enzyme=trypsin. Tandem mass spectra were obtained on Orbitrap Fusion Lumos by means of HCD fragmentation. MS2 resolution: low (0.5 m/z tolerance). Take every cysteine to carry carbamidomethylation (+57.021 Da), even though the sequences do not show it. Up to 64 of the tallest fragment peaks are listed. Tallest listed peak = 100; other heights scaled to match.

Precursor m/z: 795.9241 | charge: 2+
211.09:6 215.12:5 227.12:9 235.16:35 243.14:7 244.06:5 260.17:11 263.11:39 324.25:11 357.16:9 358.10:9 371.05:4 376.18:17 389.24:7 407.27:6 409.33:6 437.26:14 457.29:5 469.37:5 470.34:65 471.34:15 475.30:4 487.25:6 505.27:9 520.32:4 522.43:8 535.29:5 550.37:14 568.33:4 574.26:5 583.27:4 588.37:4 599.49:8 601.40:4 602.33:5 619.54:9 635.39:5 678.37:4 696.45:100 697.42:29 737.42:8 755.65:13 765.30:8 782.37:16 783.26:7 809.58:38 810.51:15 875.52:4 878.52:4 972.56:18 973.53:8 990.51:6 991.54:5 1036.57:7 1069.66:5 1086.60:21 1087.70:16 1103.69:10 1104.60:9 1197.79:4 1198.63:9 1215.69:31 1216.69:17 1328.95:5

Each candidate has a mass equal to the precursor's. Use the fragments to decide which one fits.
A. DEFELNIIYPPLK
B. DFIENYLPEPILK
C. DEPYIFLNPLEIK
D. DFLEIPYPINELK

The peptide is DFIENYLPEPILK (B). Totals of matched b and y ions: 2 for A, 15 for B, 10 for C and 12 for D.

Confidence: 0.99
Ions assigned: {"696.45": "y6", "470.34": "y4", "263.11": "b2", "809.58": "y7", "235.16": "a2", "1215.69": "y10", "697.42": "y6 iso1", "1086.60": "y9", "972.56": "y8", "1216.69": "y10 iso1", "376.18": "b3", "1087.70": "y9 iso1", "782.37": "b6", "810.51": "y7 iso1", "471.34": "y4 iso1", "260.17": "y2", "505.27": "b4", "1198.63": "y10-NH3", "765.30": "b6-NH3", "973.53": "y8 iso1", "783.26": "b6 iso1", "243.14": "y2-NH3", "487.25": "b4-H2O", "1069.66": "y9-NH3", "602.33": "b5-NH3", "678.37": "y6-H2O", "601.40": "b5-H2O", "1197.79": "y10-H2O", "878.52": "b7-NH3"}